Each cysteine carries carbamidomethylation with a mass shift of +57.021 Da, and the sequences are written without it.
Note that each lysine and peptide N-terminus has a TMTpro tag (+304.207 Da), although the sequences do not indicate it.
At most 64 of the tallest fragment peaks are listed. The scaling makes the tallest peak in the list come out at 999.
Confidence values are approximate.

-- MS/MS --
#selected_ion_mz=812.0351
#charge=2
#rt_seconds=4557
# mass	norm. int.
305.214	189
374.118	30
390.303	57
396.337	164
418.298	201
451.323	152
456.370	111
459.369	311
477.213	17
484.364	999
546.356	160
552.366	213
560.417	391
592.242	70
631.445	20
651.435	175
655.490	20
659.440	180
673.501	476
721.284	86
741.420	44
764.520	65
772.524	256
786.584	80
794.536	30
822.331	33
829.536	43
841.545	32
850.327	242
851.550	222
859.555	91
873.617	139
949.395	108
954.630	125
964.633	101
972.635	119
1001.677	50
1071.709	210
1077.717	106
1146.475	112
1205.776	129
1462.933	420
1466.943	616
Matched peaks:
  451.32 y1 +K
  552.37 y2 +T
  651.44 y3 +V
  764.52 y4 +L
  851.55 y5 +S
  964.63 y6 +L
  1077.72 y7 +L
  1205.78 y8 +Q
  418.30 b1 +L
  546.36 b2 +Q
  659.44 b3 +L
  772.52 b4 +L
  859.56 b5 +S
  972.64 b6 +L
  1071.71 b7 +V
  841.55 b5-H2O
  954.63 b6-H2O
  390.30 a1
  631.45 a3
  305.21 tag ion
Putative peptide: LQLLSLVTK [99%]
Calculated monoisotopic mass: 1622.0628 Da | Precursor error: -4.4 ppm | Share of listed intensity explained: 38% | Backbone bonds with an ion: 8 of 8 | Protein: Gasdermin-E (GSDME, O60443) | Organism: Homo sapiens | Measured neutral mass: 1622.056 Da | Order not fixed by the main ion series: none

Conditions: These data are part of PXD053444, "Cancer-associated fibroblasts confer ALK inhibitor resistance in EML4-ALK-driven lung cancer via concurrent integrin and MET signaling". Sample organism: Homo sapiens. Sample conditions: run type: fraction series; extract: whole proteome (no phospho-enrichment); tmt channels: vehicle (DMSO) or ALK inhibitor (AL1), monoculture or coculture with fibroblasts, 4 replicates each; fraction: 15. Protease used: trypsin. The instrument was Q Exactive.